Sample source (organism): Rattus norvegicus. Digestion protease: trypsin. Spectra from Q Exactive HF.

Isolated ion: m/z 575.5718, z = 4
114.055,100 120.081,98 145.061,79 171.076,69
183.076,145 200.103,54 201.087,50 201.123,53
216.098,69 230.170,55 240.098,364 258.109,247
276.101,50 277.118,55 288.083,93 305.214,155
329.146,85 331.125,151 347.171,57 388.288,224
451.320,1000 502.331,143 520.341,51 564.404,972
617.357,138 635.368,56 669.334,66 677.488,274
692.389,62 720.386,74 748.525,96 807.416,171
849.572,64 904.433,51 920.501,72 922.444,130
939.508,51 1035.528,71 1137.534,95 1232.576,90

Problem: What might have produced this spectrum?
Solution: [+42.0106]-ASGADSK[+304.2071]GDDLSTAILK[+304.2071] - 99%

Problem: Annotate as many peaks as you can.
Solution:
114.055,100[b(1)] 120.081,98[unknown] 145.061,79[internal-SG] 171.076,69[unknown]
183.076,145[b(2)-H2O] 200.103,54[unknown] 201.087,50[b(2)] 201.123,53[internal-LS]
216.098,69[internal-SGA] 230.170,55[unknown] 240.098,364[b(3)-H2O] 258.109,247[b(3)]
276.101,50[unknown] 277.118,55[unknown] 288.083,93[internal-GDD] 305.214,155[intact tag]
329.146,85[b(4)] 331.125,151[internal-SGAD] 347.171,57[unknown] 388.288,224[unknown]
451.320,1000[y(1)] 502.331,143[internal-SK[+304.2071]-H2O] 520.341,51[internal-SK[+304.2071]] 564.404,972[y(2)]
617.357,138[internal-DSK[+304.2071]-H2O] 635.368,56[internal-DSK[+304.2071]] 669.334,66[unknown] 677.488,274[y(3)]
692.389,62[internal-DSK[+304.2071]G] 720.386,74[internal-K[+304.2071]GDD] 748.525,96[y(4)] 807.416,171[unknown]
849.572,64[y(5)] 904.433,51[unknown] 920.501,72[unknown] 922.444,130[unknown]
939.508,51[unknown] 1035.528,71[unknown] 1137.534,95[unknown] 1232.576,90[b(10)-H2O]

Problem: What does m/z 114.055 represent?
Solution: Peak at m/z 114.055, assigned b(1): the first residue (A), charge 1+.

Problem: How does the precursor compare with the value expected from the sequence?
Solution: The calculated m/z comes out at 575.5714, for an error of +0.7 ppm.